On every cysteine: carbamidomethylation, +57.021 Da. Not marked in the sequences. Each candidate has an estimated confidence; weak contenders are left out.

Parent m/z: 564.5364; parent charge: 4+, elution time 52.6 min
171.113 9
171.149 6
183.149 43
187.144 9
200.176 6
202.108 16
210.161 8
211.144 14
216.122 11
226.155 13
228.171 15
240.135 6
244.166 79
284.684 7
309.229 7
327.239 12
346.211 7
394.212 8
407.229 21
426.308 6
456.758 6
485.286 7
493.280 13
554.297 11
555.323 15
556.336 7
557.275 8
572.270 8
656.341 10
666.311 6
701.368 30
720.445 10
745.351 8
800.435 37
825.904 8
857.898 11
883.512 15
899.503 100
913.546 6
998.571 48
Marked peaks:
171.113 → b2
572.270 → y14^3
666.311 → y10^2
745.351 → y12^2
825.904 → y14-CH4SO^2
857.898 → y14^2
Matches: {"AVVTGLPQSASWQDLKDHM(ox)R": "uncertain, 60%"}
Measured neutral mass: 2254.116 Da
Apparently also in the isolation window: KVVVFFYPK [z=2] - b2 228.171, y2 244.166, b3 327.239, y3 407.229, b4 426.308, y4 554.297, y5 701.368, b6 720.445, y6 800.435, b7 883.512, y7 899.503, y8 998.571

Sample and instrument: Organism(s): Ectocarpus siliculosus. The protease used was trypsin. For these measurements the instrument was Q Exactive HF-X and fragmentation was done by HCD.